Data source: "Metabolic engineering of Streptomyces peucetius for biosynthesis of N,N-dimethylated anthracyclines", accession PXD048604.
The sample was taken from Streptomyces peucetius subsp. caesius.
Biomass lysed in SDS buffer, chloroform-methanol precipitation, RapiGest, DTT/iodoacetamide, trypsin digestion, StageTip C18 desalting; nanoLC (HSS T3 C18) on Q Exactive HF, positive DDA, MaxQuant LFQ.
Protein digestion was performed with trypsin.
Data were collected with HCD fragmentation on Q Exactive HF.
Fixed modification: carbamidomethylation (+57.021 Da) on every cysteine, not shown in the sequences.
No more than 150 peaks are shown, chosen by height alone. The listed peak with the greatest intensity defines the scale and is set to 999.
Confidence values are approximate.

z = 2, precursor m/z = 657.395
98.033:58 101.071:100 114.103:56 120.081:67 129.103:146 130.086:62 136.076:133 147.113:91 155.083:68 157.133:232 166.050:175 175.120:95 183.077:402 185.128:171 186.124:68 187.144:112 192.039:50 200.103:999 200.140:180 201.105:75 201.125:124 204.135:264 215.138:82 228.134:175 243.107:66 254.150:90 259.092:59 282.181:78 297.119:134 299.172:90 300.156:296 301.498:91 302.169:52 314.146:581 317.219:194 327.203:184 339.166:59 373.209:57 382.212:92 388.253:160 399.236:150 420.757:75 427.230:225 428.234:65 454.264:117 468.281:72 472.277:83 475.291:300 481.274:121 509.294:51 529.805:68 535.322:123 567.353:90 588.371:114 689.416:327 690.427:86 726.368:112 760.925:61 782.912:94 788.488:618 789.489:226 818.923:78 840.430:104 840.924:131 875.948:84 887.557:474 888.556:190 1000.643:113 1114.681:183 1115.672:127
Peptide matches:
- AQNLVVTISALGK | 99%
Modified residues: none
Explained intensity: 70%
Cleavages seen: 11 of 12
Protein match: Adenylate kinase (adk, A0ABY6IA72)
Location: 189-201
Taxon: Streptomyces peucetius
Marked peaks: imm. Q (101.071); y1-18 (129.103); y1-17 (130.086); y1 (147.113); int(AL-28) (157.133); b2-17 (183.077); int(AL) (185.128); y2-18 (186.124); int(TI-28) (187.144); b2 (200.103); int(NL-28) (200.140); b2 iso1 (201.105); int(VT) (201.125); y2 (204.135); int(TI) (215.138); int(NL) (228.134); int(QN) (243.107); b3-17 (297.119); int(TIS) (302.169); b3 (314.146); y3 (317.219); int(NLV) (327.203); int(TISA) (373.209); y4 (388.253); a4 (399.236); b4 (427.230); b4 iso1 (428.234); y5 (475.291); y6 (588.371); y7 (689.416); y8 (788.488); y8 iso1 (789.489); y9 (887.557); y9 iso1 (888.556); y10 (1000.643); y11 (1114.681)